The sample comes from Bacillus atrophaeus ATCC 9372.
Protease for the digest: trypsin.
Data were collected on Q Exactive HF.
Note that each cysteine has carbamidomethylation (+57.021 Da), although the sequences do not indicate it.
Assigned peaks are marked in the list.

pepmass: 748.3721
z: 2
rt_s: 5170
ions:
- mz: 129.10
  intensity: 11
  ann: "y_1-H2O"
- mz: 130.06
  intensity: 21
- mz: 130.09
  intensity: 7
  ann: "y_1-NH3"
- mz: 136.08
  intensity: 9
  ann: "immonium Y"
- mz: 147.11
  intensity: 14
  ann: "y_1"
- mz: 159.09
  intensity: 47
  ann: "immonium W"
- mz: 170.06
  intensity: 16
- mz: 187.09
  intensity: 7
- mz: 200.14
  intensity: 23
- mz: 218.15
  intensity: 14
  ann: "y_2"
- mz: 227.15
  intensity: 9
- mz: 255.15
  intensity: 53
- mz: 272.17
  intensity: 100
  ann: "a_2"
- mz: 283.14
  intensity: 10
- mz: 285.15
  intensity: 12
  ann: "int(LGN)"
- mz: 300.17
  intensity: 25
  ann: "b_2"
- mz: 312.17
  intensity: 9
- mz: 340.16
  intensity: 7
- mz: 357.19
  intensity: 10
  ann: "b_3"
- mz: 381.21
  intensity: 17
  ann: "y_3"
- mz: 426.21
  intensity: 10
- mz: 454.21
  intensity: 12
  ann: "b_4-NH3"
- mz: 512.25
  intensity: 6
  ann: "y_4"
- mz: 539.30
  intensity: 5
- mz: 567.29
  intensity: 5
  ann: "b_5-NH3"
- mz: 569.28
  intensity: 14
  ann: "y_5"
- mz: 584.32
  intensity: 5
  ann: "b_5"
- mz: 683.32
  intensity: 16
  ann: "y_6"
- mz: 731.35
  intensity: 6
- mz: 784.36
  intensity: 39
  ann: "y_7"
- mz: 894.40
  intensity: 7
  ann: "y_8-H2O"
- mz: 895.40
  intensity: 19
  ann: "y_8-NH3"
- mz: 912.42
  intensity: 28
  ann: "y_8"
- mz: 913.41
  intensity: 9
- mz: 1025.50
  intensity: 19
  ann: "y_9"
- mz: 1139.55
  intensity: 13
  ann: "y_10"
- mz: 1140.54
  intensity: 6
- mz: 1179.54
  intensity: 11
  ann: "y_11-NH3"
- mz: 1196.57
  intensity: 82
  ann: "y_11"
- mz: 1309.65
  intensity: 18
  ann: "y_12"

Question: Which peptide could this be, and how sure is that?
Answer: WLGNLQTNGMYAK
Confidence: 0.99

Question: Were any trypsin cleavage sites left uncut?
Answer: It has none.